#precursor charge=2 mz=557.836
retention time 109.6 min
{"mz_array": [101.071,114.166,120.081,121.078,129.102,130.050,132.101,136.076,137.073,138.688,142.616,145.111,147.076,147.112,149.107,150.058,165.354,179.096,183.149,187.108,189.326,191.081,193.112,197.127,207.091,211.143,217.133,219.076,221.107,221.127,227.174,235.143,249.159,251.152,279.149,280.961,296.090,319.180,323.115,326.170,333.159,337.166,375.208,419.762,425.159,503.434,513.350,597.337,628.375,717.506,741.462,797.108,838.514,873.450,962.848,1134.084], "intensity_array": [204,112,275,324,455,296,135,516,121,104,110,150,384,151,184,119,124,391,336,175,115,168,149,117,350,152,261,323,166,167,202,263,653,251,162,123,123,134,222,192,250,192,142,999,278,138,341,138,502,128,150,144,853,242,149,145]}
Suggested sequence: YLPIDLRPK - 90%; else YIPIDLRPK - 5%
These differ only by I and L, which have the same mass.
Modified residues: none | Formula: C53H87N13O13 | Matched intensity: 35% | Residues the ladder does not order: Y1-L2, L6-P8
Peak labels, taking the likeliest candidate: 129.102 -> y1-18 | 136.076 -> imm Y | 147.112 -> y1 | 249.159 -> a2 | 326.170 -> PID internal | 419.762 -> y7^2 | 513.350 -> y4 | 628.375 -> y5 | 741.462 -> y6 | 838.514 -> y7

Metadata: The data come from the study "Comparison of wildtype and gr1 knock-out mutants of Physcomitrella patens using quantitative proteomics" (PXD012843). The sample derives from Physcomitrium patens. Sample details: material: protonema; treatment: low light; mixed genotypes: wild type background (plastid roGFP2 sensor line) and gr1 knockout. The sample was digested using trypsin. The instrument was Q Exactive, and the fragmentation method was HCD.